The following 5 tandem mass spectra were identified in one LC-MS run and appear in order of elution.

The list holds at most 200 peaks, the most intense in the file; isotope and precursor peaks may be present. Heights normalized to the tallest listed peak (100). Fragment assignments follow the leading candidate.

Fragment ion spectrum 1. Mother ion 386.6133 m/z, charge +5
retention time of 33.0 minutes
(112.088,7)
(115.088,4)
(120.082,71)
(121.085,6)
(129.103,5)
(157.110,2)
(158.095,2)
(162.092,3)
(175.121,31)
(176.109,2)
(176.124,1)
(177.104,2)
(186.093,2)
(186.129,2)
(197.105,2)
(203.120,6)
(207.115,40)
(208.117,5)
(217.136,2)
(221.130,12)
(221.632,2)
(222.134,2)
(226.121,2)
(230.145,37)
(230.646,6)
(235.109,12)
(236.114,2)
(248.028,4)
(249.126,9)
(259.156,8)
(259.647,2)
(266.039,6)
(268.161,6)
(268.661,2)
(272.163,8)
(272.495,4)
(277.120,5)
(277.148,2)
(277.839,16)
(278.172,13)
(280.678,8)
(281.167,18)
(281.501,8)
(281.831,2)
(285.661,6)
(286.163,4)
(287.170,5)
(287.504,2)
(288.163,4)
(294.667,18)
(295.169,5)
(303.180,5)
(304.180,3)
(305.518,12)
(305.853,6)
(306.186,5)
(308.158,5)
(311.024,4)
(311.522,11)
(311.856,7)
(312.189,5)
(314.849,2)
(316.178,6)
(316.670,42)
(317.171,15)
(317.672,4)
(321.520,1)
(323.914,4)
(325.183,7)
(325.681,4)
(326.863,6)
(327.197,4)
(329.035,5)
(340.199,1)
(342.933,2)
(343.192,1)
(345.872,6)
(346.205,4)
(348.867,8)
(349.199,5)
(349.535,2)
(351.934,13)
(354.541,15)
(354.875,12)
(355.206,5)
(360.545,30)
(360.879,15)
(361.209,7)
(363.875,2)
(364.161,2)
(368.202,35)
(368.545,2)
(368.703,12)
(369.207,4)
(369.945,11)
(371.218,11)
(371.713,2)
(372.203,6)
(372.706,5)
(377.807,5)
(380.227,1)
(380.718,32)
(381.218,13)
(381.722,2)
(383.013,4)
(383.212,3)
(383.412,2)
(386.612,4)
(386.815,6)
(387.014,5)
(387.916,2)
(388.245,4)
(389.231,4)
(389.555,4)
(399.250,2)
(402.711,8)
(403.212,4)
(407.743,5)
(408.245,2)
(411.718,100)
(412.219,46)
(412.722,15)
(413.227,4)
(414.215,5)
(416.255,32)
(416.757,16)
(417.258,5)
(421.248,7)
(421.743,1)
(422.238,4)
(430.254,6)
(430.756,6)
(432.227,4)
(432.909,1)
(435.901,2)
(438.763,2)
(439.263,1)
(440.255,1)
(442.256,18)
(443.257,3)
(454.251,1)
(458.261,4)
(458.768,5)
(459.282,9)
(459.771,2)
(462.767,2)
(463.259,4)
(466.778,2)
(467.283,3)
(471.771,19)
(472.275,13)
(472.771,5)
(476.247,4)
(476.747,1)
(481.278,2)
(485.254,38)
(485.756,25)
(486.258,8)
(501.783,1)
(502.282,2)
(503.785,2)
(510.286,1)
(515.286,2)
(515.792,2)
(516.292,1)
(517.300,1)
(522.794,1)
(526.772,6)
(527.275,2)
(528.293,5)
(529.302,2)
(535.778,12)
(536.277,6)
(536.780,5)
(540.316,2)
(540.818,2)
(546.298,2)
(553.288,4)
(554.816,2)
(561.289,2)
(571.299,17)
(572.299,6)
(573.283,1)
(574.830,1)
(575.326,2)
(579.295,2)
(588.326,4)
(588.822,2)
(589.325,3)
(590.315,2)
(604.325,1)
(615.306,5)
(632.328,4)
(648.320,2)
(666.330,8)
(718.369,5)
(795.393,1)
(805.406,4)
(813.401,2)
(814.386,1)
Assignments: 175.121 y1 +R | 388.245 y3 +GR | 459.282 y4 +A | 230.145 y4 2+ | 588.326 y5 +E | 294.667 y5 2+ | 368.202 y6 2+ +F | 411.718 y7 2+ +S | 485.254 y8 2+ +F | 535.778 y9 2+ +T | 517.300 b4 | 259.156 b4 2+ | 632.328 b5 +D | 316.670 b5 2+ | 380.718 b6 2+ +K | 430.254 b7 2+ +V | 287.170 b7 3+ | 157.110 y1-H2O | 158.095 y1-NH3 | 371.218 y3-NH3 | 442.256 y4-NH3 | 571.299 y5-NH3 | 285.661 y5-H2O 2+ | 718.369 y6-NH3 | 805.406 y7-NH3 | 402.711 y7-H2O 2+ | 476.247 y8-H2O 2+ | 526.772 y9-H2O 2+ | 343.192 b3-H2O | 615.306 b5-NH3 | 308.158 b5-NH3 2+ | 371.713 b6-H2O 2+ | 372.203 b6-NH3 2+ | 421.248 b7-H2O 2+ | 421.743 b7-NH3 2+ | 471.771 b8-H2O 2+ | 383.013 precursor-H2O 5+ | 383.212 precursor-NH3 5+ | 386.612 precursor 5+ | 207.115 internal FS-CO | 221.130 internal TF-CO | 235.109 internal FS | 249.126 internal TF | 277.120 internal FE | 414.215 internal EAGR | 112.088 imm. R-NH3 | 120.082 imm. F | 121.085 imm. F isotope | 176.124 y1 isotope | 208.117 internal FS-CO isotope | 222.134 internal TF-CO isotope | 230.646 y4 2+ isotope | 236.114 internal FS isotope | 286.163 y5-H2O 2+ isotope | 287.504 b7 3+ isotope | 295.169 y5 2+ isotope | 317.171 b5 2+ isotope | 317.672 b5 2+ 2nd isotope | 368.703 y6 2+ isotope | 369.207 y6 2+ 2nd isotope | 372.706 b6-NH3 2+ isotope | 381.218 b6 2+ isotope | 381.722 b6 2+ 2nd isotope | 383.412 precursor-NH3 5+ isotope | 386.815 precursor 5+ isotope | 387.014 precursor 5+ 2nd isotope | 403.212 y7-H2O 2+ isotope | 412.219 y7 2+ isotope | 412.722 y7 2+ 2nd isotope | 413.227 y7 2+ 3rd isotope | 430.756 b7 2+ isotope | 443.257 y4-NH3 isotope | 472.275 b8-H2O 2+ isotope | 476.747 y8-H2O 2+ isotope | 485.756 y8 2+ isotope | 486.258 y8 2+ 2nd isotope | 527.275 y9-H2O 2+ isotope | 536.277 y9 2+ isotope | 536.780 y9 2+ 2nd isotope | 572.299 y5-NH3 isotope | 589.325 y5 isotope
Leading candidate: RFGRDKVTFSFEAGRR (prob. 0.99)
Modified residues: none
Formula: C85H133N29O23

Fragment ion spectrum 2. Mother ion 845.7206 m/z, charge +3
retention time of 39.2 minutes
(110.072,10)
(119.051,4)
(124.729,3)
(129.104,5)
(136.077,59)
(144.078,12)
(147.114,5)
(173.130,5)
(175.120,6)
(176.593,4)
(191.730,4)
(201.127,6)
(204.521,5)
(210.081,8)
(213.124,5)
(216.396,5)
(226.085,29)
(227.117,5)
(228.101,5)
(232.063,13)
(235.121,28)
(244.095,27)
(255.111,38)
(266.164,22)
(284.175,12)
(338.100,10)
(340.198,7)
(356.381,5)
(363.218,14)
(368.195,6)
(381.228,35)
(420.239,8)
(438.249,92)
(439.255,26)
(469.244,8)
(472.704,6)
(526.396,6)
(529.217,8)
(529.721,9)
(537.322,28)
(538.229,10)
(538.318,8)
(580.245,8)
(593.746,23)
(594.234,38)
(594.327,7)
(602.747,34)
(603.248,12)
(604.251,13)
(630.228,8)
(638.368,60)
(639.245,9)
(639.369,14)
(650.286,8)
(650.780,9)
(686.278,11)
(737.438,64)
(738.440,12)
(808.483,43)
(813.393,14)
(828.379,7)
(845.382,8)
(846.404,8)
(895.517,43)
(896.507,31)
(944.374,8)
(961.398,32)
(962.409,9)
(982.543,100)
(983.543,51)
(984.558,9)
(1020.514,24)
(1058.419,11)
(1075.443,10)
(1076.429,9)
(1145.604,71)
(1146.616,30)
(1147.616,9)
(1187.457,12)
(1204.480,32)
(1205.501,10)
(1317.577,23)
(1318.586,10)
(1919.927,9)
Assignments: 147.114 y1 +K | 284.175 y2 +H | 381.228 y3 +P | 438.249 y4 +G | 537.322 y5 +V | 638.368 y6 +T | 737.438 y7 +V | 808.483 y8 +A | 895.517 y9 +S | 982.543 y10 +S | 1145.604 y11 +Y | 639.245 b10 2+ | 129.104 y1-H2O | 266.164 y2-H2O | 363.218 y3-H2O | 420.239 y4-H2O | 173.130 internal VT-CO | 201.127 internal VT | 226.085 internal EN-H2O | 235.121 internal PH | 244.095 internal EN | 110.072 imm. H | 136.077 imm. Y | 439.255 y4 isotope | 639.369 y6 isotope | 738.440 y7 isotope | 983.543 y10 isotope | 1146.616 y11 isotope | 1147.616 y11 2nd isotope
Leading candidate: QSRPC[Carbamidomethyl]M[Oxidation]EENELYSSAVTVGPHK (prob. 0.90)
Modified residues: carbamidomethylation on C5 and oxidation on M6
Formula: C105H167N31O38S2

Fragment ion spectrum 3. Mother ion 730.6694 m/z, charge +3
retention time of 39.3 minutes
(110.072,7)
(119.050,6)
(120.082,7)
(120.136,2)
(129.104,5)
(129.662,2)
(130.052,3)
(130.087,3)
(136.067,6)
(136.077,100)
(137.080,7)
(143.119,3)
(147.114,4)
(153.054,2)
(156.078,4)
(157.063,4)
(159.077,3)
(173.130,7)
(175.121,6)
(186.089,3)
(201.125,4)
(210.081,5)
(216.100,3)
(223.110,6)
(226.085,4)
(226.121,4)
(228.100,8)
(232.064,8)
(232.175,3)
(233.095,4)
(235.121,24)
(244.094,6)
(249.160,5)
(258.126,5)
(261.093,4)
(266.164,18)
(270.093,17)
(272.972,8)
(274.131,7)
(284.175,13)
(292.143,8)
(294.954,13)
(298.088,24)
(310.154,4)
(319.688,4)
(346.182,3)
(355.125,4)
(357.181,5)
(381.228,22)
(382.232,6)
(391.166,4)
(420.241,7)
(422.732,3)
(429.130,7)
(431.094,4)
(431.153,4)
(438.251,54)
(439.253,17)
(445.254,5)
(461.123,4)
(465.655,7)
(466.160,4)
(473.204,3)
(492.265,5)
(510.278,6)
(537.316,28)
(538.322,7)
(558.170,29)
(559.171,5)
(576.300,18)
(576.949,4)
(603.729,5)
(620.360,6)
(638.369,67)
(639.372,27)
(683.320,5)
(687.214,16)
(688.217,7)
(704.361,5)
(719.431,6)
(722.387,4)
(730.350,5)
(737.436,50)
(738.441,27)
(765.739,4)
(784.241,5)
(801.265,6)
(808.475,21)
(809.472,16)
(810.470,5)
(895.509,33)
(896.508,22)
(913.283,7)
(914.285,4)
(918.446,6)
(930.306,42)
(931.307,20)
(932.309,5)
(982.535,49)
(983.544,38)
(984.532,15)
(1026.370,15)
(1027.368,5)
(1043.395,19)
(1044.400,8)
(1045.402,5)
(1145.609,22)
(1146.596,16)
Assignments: 147.114 y1 +K | 284.175 y2 +H | 381.228 y3 +P | 438.251 y4 +G | 537.316 y5 +V | 638.369 y6 +T | 319.688 y6 2+ | 737.436 y7 +V | 808.475 y8 +A | 895.509 y9 +S | 982.535 y10 +S | 1145.609 y11 +Y | 129.104 y1-H2O | 130.087 y1-NH3 | 266.164 y2-H2O | 420.241 y4-H2O | 620.360 y6-H2O | 719.431 y7-H2O | 159.077 internal SA | 173.130 internal VT-CO | 201.125 internal VT | 216.100 internal EN-CO | 226.085 internal EN-H2O | 235.121 internal PH | 244.094 internal EN | 261.093 internal ME | 292.143 internal GPH | 357.181 internal NEL | 110.072 imm. H | 136.077 imm. Y | 137.080 imm. Y isotope | 382.232 y3 isotope | 439.253 y4 isotope | 538.322 y5 isotope | 639.372 y6 isotope | 738.441 y7 isotope | 809.472 y8 isotope | 810.470 y8 2nd isotope | 896.508 y9 isotope | 983.544 y10 isotope
Leading candidate: [Acetyl]-PC[Carbamidomethyl]MEENELYSSAVTVGPHK (prob. 0.99)
Modified residues: acetylation on the N-terminus and carbamidomethylation on C2
Formula: C93H144N24O33S2

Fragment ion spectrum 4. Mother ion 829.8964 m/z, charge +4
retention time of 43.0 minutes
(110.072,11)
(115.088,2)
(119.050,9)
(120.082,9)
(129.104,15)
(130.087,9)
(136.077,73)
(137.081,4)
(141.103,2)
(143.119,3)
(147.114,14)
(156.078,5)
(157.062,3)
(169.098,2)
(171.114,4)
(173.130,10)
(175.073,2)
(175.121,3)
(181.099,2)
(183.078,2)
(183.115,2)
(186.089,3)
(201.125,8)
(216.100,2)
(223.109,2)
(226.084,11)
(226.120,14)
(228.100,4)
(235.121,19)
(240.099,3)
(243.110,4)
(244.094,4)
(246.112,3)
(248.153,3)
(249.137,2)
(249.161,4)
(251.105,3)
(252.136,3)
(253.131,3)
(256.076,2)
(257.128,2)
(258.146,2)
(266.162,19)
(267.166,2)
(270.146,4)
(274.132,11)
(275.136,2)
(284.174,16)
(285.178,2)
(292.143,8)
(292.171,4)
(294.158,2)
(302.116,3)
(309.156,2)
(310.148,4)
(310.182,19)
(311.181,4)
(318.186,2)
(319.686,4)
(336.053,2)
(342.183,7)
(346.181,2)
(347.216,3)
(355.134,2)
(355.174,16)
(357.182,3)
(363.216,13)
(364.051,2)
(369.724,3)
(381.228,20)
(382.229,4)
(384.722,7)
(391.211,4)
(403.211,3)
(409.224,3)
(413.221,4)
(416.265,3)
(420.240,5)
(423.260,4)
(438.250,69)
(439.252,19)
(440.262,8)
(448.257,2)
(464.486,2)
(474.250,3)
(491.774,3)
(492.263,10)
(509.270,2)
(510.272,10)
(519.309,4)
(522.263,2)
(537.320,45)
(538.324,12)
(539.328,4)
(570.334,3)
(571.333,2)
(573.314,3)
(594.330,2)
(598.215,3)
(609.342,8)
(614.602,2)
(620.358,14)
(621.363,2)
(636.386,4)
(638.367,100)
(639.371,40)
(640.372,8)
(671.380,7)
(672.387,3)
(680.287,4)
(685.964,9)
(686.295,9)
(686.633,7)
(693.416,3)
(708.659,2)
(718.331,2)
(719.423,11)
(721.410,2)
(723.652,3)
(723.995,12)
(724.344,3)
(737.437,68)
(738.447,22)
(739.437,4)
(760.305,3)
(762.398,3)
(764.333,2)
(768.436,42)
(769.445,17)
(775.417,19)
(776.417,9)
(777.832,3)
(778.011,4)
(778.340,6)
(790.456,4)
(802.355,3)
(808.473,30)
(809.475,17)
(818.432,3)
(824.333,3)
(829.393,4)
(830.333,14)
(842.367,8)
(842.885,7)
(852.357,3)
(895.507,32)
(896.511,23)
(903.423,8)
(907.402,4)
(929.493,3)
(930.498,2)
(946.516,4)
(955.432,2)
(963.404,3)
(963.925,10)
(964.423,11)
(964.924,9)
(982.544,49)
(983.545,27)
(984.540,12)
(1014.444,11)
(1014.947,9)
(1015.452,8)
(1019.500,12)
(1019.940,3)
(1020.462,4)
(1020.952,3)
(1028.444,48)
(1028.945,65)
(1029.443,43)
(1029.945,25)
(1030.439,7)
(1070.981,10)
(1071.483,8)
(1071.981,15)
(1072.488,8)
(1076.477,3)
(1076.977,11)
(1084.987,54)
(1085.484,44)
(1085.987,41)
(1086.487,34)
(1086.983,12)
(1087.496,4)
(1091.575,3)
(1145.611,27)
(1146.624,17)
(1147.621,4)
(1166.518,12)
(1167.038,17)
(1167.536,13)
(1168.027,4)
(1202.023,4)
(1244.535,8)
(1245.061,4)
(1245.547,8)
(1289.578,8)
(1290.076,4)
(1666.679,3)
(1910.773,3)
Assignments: 147.114 y1 +K | 284.174 y2 +H | 381.228 y3 +P | 438.250 y4 +G | 537.320 y5 +V | 638.367 y6 +T | 319.686 y6 2+ | 737.437 y7 +V | 808.473 y8 +A | 895.507 y9 +S | 448.257 y9 2+ | 982.544 y10 +S | 491.774 y10 2+ | 1145.611 y11 +Y | 129.104 y1-H2O | 130.087 y1-NH3 | 266.162 y2-H2O | 363.216 y3-H2O | 420.240 y4-H2O | 620.358 y6-H2O | 719.423 y7-H2O | 790.456 y8-H2O | 143.119 internal AV-CO | 157.062 internal SS-H2O | 171.114 internal AV | 173.130 internal LS-CO | 175.073 internal SS | 183.115 internal LS-H2O | 201.125 internal LS | 216.100 internal QS | 223.109 internal YS-CO | 226.084 internal EN-H2O | 228.100 internal SSA-H2O | 235.121 internal PH | 244.094 internal EN | 246.112 internal SSA | 251.105 internal YS | 258.146 internal LSG | 292.143 internal GPH | 357.182 internal NEL | 391.211 internal VGPH | 110.072 imm. H | 136.077 imm. Y | 137.081 imm. Y isotope | 267.166 y2-H2O isotope | 285.178 y2 isotope | 382.229 y3 isotope | 439.252 y4 isotope | 538.324 y5 isotope | 539.328 y5 2nd isotope | 621.363 y6-H2O isotope | 639.371 y6 isotope | 640.372 y6 2nd isotope | 809.475 y8 isotope | 896.511 y9 isotope | 983.545 y10 isotope | 984.540 y10 2nd isotope | 1146.624 y11 isotope | 1147.621 y11 2nd isotope
Leading candidate: ELSGPEGKQSRPC[Carbamidomethyl]MEENELYSSAVTVGPHK (prob. 0.90)
Modified residues: carbamidomethylation on C13
Formula: C139H222N40O50S2

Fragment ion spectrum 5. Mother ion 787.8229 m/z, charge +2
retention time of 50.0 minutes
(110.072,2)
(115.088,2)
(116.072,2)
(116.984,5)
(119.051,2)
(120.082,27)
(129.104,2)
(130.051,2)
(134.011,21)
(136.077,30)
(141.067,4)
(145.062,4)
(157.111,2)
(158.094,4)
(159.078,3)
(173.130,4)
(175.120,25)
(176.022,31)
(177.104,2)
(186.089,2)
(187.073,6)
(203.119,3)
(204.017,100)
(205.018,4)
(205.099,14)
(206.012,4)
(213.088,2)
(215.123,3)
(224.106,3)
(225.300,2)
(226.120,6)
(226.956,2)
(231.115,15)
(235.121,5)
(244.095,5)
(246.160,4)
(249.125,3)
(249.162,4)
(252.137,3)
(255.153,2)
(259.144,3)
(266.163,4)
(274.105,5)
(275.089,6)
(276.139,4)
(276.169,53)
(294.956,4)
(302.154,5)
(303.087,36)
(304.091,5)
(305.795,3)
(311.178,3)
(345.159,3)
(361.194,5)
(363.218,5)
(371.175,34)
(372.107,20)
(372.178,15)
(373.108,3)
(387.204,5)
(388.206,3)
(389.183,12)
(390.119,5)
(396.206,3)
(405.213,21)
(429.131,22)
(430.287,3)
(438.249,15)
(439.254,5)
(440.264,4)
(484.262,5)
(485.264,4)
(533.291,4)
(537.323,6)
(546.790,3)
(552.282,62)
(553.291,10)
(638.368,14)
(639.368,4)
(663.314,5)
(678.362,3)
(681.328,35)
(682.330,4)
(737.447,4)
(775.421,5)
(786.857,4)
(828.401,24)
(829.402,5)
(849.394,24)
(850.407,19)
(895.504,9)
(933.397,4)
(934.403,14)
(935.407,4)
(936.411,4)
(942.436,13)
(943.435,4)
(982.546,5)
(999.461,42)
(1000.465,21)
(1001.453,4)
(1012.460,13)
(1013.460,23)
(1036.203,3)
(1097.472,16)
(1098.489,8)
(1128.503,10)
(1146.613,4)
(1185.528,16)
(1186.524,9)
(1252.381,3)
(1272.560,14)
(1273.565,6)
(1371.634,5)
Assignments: 175.120 y1 +R | 276.169 y2 +T | 405.213 y3 +E | 552.282 y4 +F | 681.328 y5 +E | 828.401 y6 +F | 942.436 y7 +N | 999.461 y8 +G | 1128.503 y9 +E | 1185.528 y10 +G | 1272.560 y11 +S | 1371.634 y12 +V | 157.111 y1-H2O | 158.094 y1-NH3 | 259.144 y2-NH3 | 387.204 y3-H2O | 663.314 y5-H2O | 244.095 internal GEG | 274.105 internal SGE | 120.082 imm. F | 388.206 y3-H2O isotope | 682.330 y5 isotope | 829.402 y6 isotope | 943.435 y7 isotope | 1000.465 y8 isotope | 1186.524 y10 isotope | 1273.565 y11 isotope
Leading candidate: [Carbamyl]-C[Carbamidomethyl]VSGEGNFEFETR (prob. 0.90)
Modified residues: carbamylation on the N-terminus and carbamidomethylation on C1
Formula: C65H95N19O25S

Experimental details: The sample was prepared from Homo sapiens. The proteins had been digested by trypsin. The technique used to fragment the peptides was HCD.